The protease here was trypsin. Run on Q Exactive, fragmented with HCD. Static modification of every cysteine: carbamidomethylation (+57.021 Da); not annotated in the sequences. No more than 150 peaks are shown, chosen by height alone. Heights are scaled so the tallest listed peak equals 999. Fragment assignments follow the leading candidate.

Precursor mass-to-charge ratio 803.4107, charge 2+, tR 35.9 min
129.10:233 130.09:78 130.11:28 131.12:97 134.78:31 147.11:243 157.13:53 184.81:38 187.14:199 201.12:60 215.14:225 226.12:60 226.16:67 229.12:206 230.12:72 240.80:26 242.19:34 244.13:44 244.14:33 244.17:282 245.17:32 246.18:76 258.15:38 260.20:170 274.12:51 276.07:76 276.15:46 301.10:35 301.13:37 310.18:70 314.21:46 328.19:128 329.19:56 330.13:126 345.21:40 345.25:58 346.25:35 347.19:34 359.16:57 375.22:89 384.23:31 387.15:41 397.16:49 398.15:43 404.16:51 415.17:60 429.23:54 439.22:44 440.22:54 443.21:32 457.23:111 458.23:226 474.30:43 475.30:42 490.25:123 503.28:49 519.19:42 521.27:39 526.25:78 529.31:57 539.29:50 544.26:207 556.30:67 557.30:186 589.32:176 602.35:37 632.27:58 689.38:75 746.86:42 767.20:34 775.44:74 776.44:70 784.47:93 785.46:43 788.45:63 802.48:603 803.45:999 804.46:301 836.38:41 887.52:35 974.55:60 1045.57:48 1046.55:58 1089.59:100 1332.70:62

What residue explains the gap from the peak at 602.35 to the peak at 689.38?
Subtraction gives 87.03, which matches the residue mass of serine (S) (87.03).

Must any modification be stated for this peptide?
The answer is no.

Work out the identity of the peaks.
147.11 (y1); 244.17 (y2); 345.21 (y3); 503.28 (y5); 602.35 (y6); 689.38 (y7); 788.45 (y8); 887.52 (y9); 974.55 (y10); 1089.59 (y11); 1332.70 (y13); 746.86 (y14^2); 274.12 (b2); 632.27 (b5); 129.10 (y1-H2O); 130.09 (y1-NH3); 226.16 (y2-H2O); 328.19 (y3-NH3); 384.23 (y4-H2O); 258.15 (int. VTG); 359.16 (int. DKD); 404.16 (int. CDK); 519.19 (int. CDKD); 130.11 (y1-H2O isotope); 245.17 (y2 isotope); 329.19 (y3-NH3 isotope)

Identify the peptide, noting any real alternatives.
ICDKDSVVSVTGTPK
Confidence in the match: 0.99

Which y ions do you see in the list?
y1, y2, y3, y5, y6, y7, y8, y9, y10, y11, y13 and y14.

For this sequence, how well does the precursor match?
The calculated value is m/z 803.4113, and the resulting error is -0.7 ppm.

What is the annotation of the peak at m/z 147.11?
m/z 147.11 is labelled y1, which refers to the last residue (K), charge 1+.

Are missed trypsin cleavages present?
Yes, 1; the enzyme did not cut after K4.